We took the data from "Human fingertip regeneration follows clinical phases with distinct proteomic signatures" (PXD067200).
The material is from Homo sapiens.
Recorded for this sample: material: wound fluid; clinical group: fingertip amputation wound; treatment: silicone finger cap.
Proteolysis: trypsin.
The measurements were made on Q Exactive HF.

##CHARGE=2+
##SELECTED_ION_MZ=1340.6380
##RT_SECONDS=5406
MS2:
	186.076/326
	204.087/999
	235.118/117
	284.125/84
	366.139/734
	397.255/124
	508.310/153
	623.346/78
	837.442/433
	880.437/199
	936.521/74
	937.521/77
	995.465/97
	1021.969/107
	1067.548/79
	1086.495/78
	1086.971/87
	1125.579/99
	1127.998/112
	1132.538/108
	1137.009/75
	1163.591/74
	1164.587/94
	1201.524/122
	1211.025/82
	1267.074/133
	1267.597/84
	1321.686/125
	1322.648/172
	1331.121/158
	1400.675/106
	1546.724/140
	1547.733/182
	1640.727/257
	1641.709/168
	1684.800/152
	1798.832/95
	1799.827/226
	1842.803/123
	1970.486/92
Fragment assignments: 508.310 = y_4; 880.437 = y_7; 995.465 = y_8; 1132.538 = y_9; 1086.971 = b_18^2; 1211.025 = b_20^2; 1267.597 = b_21^2
Rank 1: LVRPE[Methyl]VDVM[Oxidation]C[Carbamidomethyl]TAFHDNEETFLK
Confidence in the match: long shot
Runners-up: LVR[Methyl]PEVDVM[Oxidation]C[Carbamidomethyl]TAFHDNEETFLK [long shot]; LVRPEVD[Methyl]VM[Oxidation]C[Carbamidomethyl]TAFHDNEETFLK [long shot]
The fragments leave the site open.
Observed mass: 2679.261 Da